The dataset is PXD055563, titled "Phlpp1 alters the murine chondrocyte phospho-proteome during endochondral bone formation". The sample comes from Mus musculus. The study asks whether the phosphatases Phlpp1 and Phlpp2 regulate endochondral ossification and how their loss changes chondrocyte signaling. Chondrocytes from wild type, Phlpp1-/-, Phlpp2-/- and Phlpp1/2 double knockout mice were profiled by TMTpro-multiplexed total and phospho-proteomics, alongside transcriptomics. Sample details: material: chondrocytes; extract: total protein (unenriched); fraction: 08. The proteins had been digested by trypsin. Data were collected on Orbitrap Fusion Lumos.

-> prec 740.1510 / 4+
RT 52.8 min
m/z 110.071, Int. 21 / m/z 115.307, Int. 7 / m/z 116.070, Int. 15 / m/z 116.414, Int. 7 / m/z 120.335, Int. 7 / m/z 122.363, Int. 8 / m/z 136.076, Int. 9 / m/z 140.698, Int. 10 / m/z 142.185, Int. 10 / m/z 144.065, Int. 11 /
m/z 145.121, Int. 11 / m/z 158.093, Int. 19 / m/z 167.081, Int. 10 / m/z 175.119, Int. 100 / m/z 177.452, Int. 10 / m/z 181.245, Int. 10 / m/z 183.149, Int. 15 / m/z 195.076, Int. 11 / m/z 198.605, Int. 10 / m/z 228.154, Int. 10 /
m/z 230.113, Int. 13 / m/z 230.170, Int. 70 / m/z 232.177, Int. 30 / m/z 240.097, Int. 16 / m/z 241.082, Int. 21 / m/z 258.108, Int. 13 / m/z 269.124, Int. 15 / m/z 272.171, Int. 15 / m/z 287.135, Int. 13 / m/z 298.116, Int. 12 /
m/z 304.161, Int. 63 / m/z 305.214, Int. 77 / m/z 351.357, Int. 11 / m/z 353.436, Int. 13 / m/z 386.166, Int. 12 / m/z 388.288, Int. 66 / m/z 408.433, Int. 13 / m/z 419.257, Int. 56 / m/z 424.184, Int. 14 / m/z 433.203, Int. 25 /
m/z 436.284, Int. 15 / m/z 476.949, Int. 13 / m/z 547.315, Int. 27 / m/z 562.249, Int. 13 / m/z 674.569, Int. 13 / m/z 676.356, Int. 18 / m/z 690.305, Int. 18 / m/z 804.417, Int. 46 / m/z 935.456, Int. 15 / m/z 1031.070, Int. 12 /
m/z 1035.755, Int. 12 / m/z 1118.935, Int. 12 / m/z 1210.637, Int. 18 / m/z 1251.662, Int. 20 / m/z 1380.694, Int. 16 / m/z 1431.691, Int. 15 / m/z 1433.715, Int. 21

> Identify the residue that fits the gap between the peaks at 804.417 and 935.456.
Here the gap is 131.039, a match for methionine (M) with its residue mass of 131.040.

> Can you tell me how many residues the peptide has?
Peptide length = 16 residues.

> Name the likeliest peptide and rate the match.
[+304.2071]-NQEQMK[+304.2071]PLEEK[+304.2071]QEEER
Estimated probability: 0.99

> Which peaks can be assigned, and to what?
175.119 y1 | 304.161 y2 | 433.203 y3 | 562.249 y4 | 690.305 y5 | 1380.694 y8 | 419.257 b1 | 547.315 b2 | 676.356 b3 | 804.417 b4 | 935.456 b5 | 158.093 y1-NH3 | 287.135 y2-NH3 | 386.166 QEQ internal | 305.214 cleaved tag

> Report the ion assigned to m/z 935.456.
The peak at m/z 935.456 comes from b5, that is, the first 5 residues (NQEQM), charge 1+.

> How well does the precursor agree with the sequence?
The error is +0.1 ppm relative to the theoretical m/z of 740.1509.

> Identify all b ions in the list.
b1, b2, b3, b4 and b5.

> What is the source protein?
26S proteasome regulatory subunit 4 (Psmc1, P62192), residues 81 to 96.